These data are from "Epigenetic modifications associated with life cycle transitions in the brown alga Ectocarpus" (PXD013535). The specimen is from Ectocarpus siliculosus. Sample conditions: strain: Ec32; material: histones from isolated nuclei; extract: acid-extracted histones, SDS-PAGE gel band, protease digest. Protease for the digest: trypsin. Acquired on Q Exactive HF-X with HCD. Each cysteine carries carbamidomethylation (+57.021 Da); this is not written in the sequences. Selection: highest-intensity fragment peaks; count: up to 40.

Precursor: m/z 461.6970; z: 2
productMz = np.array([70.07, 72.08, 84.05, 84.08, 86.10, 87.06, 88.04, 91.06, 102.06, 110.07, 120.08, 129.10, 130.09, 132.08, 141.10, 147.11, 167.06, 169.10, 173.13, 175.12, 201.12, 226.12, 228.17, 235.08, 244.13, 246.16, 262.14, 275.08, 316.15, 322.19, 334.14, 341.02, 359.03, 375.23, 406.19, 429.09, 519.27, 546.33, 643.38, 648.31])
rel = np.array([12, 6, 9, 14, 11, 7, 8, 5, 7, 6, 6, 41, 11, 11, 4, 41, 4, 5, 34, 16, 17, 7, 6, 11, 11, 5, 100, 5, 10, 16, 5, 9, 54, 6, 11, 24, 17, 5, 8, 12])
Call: NCELCAR (confident)
Modified residues: only the fixed ones; Calculated mass: 921.3797 Da; Matched intensity: 19%; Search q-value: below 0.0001; Precursor neutral mass: 921.379 Da; Residues whose order the peaks leave open: N1-C2
Assigned peaks:
175.12: y1
246.16: y2
406.19: y3
519.27: y4
648.31: y5
275.08: b2
316.15: y5-NH3^2
87.06: a1
84.05: E-H2O immonium
86.10: L/I immonium
102.06: E immonium